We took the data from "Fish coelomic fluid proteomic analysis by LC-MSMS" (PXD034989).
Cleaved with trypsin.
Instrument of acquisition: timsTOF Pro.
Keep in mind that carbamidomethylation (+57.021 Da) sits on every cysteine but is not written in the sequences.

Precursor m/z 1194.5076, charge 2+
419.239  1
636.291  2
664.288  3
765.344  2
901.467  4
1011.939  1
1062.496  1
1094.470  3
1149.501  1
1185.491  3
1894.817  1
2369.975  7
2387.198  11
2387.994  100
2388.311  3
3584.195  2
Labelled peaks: y3 +MLR 419.24; y7 901.47; y16 1894.82; y17++ +Q 1011.94; b6 664.29; b7 +T 765.34; a6 636.29; parent-H2O++ 1185.49; parent 2387.99
Peptide call: SDYQGLTCGSEECPWQAMLR
Match confidence: 0.90
PTMs: only the fixed ones
Theoretical neutral mass: 2386.9981 Da
Cleavages seen: 6 of 19
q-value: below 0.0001
Neutral mass: 2387.001 Da